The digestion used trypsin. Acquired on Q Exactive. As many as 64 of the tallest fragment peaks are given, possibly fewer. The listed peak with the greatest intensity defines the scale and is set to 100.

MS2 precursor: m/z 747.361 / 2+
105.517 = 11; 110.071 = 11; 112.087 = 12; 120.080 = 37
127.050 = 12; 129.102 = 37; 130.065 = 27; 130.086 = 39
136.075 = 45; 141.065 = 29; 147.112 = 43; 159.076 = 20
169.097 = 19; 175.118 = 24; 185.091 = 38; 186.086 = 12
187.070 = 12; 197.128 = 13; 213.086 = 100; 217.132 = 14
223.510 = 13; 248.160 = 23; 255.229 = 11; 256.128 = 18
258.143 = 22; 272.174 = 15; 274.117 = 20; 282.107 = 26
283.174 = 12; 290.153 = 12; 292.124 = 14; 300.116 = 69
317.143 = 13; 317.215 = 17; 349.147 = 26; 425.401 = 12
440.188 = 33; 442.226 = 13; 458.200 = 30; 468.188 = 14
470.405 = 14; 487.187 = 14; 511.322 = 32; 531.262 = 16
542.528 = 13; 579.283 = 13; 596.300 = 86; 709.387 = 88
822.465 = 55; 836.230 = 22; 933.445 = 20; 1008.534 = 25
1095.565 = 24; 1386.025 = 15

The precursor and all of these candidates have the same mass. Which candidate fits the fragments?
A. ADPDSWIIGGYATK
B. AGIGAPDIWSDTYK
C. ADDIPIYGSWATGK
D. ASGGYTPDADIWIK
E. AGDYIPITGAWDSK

Candidate A, ADPDSWIIGGYATK. For the b and y ions, the match counts are 8 for A, 1 for B, 2 for C, 2 for D and 1 for E.

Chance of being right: 0.99
Peak labels:
mz,ion
129.102,y1-H2O+
130.086,y1-NH3+
136.075,Imm-Y
147.112,y1+
159.076,a2+
187.070,b2+
248.160,y2+
256.128,a3+
282.107,int. PDS-H2O
300.116,int. PDS
349.147,int. GGYA
579.283,y6-NH3+
596.300,y6+
709.387,y7+
822.465,y8+
1008.534,y9+
1095.565,y10+